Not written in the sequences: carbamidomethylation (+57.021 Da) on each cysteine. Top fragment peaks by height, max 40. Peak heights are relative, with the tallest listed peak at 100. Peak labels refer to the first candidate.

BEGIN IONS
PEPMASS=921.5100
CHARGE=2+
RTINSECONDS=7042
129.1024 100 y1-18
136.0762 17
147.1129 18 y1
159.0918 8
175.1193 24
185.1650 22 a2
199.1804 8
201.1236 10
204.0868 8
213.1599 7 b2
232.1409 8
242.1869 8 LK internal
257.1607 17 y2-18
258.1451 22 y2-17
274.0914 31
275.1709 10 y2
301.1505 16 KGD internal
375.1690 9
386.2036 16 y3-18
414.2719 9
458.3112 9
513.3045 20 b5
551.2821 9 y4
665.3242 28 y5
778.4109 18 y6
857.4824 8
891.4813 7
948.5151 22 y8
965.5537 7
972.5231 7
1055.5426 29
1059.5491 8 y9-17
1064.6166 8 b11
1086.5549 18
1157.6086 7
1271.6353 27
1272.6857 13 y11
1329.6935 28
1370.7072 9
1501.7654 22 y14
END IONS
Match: VLKGDGPVQGIINFEQK
Posterior probability: 99%
Formula: C83H136N22O25
Monoisotopic mass: 1841.0047 Da
Error: +0.4 ppm
Intensity explained: 57%
Backbone bonds with an ion: 10 of 16
Protein's organism: Homo sapiens
Precursor neutral mass: 1841.005 Da
Residues the ladder does not order: V1-L2, G4-D5, P7-Q9, G10-I11, F14-E15

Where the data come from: Biological source: Homo sapiens. Recorded for this sample: material: colon mucosa biopsy (sigmoid); clinical group: ulcerative colitis (non-inflamed tissue); method: nanoLC C18, Q Exactive Plus, positive DDA, label-free. Fragmentation: HCD.